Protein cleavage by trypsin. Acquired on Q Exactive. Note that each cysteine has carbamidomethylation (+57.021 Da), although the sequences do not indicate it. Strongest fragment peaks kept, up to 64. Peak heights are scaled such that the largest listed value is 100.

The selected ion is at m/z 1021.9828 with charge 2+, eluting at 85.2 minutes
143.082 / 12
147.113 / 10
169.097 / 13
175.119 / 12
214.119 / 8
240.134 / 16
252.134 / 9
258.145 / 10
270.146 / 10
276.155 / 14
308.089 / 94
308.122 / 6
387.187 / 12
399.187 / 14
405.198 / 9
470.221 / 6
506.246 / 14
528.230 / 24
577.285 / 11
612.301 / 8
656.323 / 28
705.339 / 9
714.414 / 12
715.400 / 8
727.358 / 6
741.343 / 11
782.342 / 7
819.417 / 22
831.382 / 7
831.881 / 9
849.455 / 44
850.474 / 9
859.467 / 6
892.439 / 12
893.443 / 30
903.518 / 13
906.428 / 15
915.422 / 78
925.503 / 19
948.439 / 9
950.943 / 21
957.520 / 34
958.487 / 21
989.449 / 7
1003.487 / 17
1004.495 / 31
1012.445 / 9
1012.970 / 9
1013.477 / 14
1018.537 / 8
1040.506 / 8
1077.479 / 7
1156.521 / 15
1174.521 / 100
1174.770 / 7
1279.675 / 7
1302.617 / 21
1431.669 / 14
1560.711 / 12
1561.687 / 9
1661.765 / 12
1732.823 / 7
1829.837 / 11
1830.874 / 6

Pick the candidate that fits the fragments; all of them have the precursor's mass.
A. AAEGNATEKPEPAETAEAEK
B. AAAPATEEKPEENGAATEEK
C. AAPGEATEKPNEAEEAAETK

B fits best.

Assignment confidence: 0.99
Matched peaks:
* 143.082 = b2
* 147.113 = y1
* 169.097 = int(AP)
* 214.119 = b3
* 240.134 = int(AAP)
* 252.134 = int(PAT-H2O)
* 258.145 = y2-H2O
* 270.146 = int(PAT)
* 276.155 = y2
* 387.187 = y3-H2O
* 399.187 = int(PATE)
* 405.198 = y3
* 506.246 = y4
* 528.230 = int(PATEE)
* 577.285 = y5
* 612.301 = b7
* 656.323 = int(PATEEK)
* 705.339 = y7
* 741.343 = b8
* 831.382 = y15++
* 831.881 = y15++ 13C
* 906.428 = y17-H2O++
* 915.422 = y17++
* 948.439 = y9
* 950.943 = y18++
* 1012.970 = parent-H2O++
* 1013.477 = parent-NH3++
* 1077.479 = y10
* 1156.521 = y11-H2O
* 1174.521 = y11
* 1302.617 = y12
* 1431.669 = y13
* 1560.711 = y14
* 1661.765 = y15
* 1829.837 = y17